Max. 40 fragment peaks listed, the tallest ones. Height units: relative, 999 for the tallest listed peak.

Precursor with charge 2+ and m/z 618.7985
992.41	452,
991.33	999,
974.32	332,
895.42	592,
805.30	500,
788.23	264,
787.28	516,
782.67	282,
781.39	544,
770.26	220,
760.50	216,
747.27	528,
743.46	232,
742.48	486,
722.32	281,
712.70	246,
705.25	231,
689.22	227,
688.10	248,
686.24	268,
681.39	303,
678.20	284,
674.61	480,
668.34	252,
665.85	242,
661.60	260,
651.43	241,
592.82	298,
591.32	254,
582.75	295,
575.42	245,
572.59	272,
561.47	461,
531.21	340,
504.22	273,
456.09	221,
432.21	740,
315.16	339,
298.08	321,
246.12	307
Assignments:
y2: 246.12
y3: 432.21
b4: 456.09
y4: 531.21
y9^2: 561.47
a6: 678.20
y6: 781.39
b7-H2O: 787.28
b7: 805.30
y7: 895.42
b8-NH3: 974.32
b8: 991.33
b8 isotope: 992.41
ID: DPENYSVWKV (high, 99%)
Modifications: none | Theoretical neutral mass: 1235.5823 Da | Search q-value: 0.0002 | Protein: Elongation factor 1-gamma (tef3, P40921) | Position in protein: 290-299 | Species: Schizosaccharomyces pombe | Order taken from the database: P2-E3, Y5-S6, K9-V10

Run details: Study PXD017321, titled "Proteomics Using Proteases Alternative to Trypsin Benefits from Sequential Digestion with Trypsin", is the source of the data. Organism(s): Schizosaccharomyces pombe OY26. Conditions of this sample: strain: oy26; material: whole cell lysate; extract: in-gel digest with AspN. Enzyme: Asp-N. Peptides were fragmented with CID and the spectra were recorded on LTQ Orbitrap Elite. Fragments were measured at unit resolution, so match them within 0.5 m/z.